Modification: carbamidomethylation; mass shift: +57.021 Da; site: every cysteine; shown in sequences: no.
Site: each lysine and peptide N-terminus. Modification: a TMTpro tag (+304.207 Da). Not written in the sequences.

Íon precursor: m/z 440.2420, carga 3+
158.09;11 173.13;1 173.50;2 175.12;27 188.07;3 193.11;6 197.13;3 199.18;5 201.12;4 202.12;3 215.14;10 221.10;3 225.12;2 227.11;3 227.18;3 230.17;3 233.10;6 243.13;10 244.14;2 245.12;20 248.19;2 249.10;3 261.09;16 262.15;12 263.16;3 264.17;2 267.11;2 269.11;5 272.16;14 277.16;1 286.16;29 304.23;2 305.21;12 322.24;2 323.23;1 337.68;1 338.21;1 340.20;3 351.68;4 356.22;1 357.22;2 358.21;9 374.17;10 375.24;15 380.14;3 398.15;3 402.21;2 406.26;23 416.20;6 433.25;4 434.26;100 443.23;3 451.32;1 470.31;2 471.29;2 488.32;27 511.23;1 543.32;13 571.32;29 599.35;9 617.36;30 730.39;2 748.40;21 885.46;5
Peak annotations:
175.12 → y1
262.15 → y2
375.24 → y3
488.32 → y4
617.36 → y5
748.40 → y6
885.46 → y7
443.23 → y7++
434.26 → b1
571.32 → b2
286.16 → b2++
351.68 → b3++
416.20 → b4++
158.09 → y1-NH3
244.14 → y2-H2O
245.12 → y2-NH3
357.22 → y3-H2O
358.21 → y3-NH3
470.31 → y4-H2O
471.29 → y4-NH3
599.35 → y5-H2O
730.39 → y6-H2O
277.16 → b2-H2O++
406.26 → a1
543.32 → a2
173.13 → internal LS-CO
199.18 → internal LL-CO
201.12 → internal LS
215.14 → internal EL-CO
225.12 → internal EL-H2O
227.18 → internal LL
233.10 → internal ME-CO
243.13 → internal EL
261.09 → internal ME
269.11 → internal HM
338.21 → internal ELL-H2O
356.22 → internal ELL
374.17 → internal MEL
380.14 → internal HME-H2O
398.15 → internal HME
511.23 → internal HMEL
305.21 → intact tag
Leading candidate: EHMELLSR - 99%
Precursor error: +0.5 ppm
Bonds covered: 7 of 7
Observed mass: 1317.704 Da
Order not fixed by the main ion series: none

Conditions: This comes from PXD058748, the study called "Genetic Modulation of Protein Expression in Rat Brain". Species: Rattus norvegicus. The sample: material: whole brain. Protein digestion was performed with trypsin. Peptides were fragmented with HCD and the spectra were recorded on Orbitrap Fusion.